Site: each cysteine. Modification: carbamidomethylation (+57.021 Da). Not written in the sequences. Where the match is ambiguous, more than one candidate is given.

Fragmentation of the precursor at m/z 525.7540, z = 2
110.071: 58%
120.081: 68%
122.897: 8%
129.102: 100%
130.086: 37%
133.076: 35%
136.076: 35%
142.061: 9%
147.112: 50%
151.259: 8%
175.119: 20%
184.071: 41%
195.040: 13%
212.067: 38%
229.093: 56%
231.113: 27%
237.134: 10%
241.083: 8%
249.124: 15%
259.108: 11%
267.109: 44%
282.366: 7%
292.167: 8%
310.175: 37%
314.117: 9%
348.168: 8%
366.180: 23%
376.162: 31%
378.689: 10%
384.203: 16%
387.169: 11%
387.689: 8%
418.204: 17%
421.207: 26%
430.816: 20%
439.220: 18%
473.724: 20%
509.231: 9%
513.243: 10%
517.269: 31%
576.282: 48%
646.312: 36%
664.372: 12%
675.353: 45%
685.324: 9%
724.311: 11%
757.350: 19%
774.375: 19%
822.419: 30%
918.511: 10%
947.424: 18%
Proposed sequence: NNFVHEYK
ID confidence: 99%
Molecular formula: C48H67N13O14 | Monoisotopic mass: 1049.4930 Da | Mass error: +0.4 ppm | Matched intensity: 63% | Bond coverage: 6 of 7 | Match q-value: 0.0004 | Observed mass: 1049.493 Da
Annotation:
110.071: 58% "H immonium"
120.081: 68% "F immonium"
122.897: 8% "unassigned"
129.102: 100% "y1-H2O"
130.086: 37% "y1-NH3"
133.076: 35% "unassigned"
136.076: 35% "Y immonium"
142.061: 9% "unassigned"
147.112: 50% "y1"
151.259: 8% "unassigned"
175.119: 20% "unassigned"
184.071: 41% "unassigned"
195.040: 13% "unassigned"
212.067: 38% "b2-NH3"
229.093: 56% "b2"
231.113: 27% "unassigned"
237.134: 10% "int(VH)"
241.083: 8% "unassigned"
249.124: 15% "unassigned"
259.108: 11% "unassigned"
267.109: 44% "int(HE)"
282.366: 7% "unassigned"
292.167: 8% "y2-H2O"
310.175: 37% "y2"
314.117: 9% "unassigned"
348.168: 8% "a3"
366.180: 23% "int(VHE)"
376.162: 31% "b3"
378.689: 10% "unassigned"
384.203: 16% "int(FVH)"
387.169: 11% "unassigned"
387.689: 8% "unassigned"
418.204: 17% "unassigned"
421.207: 26% "y3-H2O"
430.816: 20% "unassigned"
439.220: 18% "y3"
473.724: 20% "unassigned"
509.231: 9% "unassigned"
513.243: 10% "unassigned"
517.269: 31% "unassigned"
576.282: 48% "y4"
646.312: 36% "unassigned"
664.372: 12% "unassigned"
675.353: 45% "y5"
685.324: 9% "unassigned"
724.311: 11% "b6-NH3"
757.350: 19% "unassigned"
774.375: 19% "unassigned"
822.419: 30% "y6"
918.511: 10% "unassigned"
947.424: 18% "unassigned"

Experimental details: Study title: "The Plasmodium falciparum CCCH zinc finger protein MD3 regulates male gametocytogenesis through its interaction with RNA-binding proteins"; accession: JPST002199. Sample conditions: organism: Plasmodium falciparum. Digestion protease: trypsin. MS/MS fragmentation: HCD.